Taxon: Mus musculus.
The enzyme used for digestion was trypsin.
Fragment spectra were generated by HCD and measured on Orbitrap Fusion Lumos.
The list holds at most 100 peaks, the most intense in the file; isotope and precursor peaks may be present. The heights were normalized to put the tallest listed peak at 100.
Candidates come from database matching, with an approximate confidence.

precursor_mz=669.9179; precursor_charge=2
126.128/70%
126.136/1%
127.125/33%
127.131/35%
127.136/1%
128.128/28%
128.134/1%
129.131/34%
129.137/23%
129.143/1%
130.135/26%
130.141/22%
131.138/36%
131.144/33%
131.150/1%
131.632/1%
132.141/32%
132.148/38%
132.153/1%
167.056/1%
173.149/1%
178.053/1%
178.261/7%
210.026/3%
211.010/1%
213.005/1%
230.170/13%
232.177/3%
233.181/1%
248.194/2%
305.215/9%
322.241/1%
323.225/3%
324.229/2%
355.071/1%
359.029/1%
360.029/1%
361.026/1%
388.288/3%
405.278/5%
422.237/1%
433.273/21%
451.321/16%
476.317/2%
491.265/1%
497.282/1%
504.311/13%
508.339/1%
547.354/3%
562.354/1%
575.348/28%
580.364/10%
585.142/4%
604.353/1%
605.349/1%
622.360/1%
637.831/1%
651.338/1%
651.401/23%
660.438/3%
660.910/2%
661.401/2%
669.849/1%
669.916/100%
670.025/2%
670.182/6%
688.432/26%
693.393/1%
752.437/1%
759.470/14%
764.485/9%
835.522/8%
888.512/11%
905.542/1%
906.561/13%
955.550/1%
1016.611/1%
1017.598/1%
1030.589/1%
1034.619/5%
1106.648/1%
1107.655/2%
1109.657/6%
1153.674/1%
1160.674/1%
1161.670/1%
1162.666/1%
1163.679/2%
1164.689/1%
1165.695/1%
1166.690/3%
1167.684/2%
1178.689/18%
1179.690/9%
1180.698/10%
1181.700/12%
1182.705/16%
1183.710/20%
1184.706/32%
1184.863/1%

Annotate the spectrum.
y1 +K[TMTpro] (451.321); y2 +E (580.364); y3 +A (651.401); y4 +I (764.485); y5 +A (835.522); y6 +A (906.561); b1 +[TMTpro]-Q (433.273); b2 +A (504.311); b3 +A (575.348); b4 +I (688.432); b5 +A (759.470); b6 +E (888.512); y2-H2O (562.354); a1 (405.278); a2 (476.317); a3 (547.354); a4 (660.438); parent-H2O++ (660.910); parent-NH3++ (661.401); parent++ (669.916); cleaved tag (305.215); reporter (126.128); reporter (126.136); reporter (127.125); reporter (127.131); reporter (127.136); reporter (128.128); reporter (128.134); reporter (129.131); reporter (129.137); reporter (129.143); reporter (130.135); reporter (130.141); reporter (131.138); reporter (131.144); reporter (131.150); reporter (132.141); reporter (132.148); reporter (132.153)

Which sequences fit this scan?
  [TMTpro]-QAAIAEK[TMTpro] - 0.99

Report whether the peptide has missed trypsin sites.
It has none.

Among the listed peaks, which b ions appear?
b1, b2, b3, b4, b5 and b6.

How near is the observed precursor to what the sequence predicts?
The deviation from the calculated m/z of 669.9155 is +3.6 ppm.

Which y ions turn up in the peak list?
y1, y2, y3, y4, y5 and y6.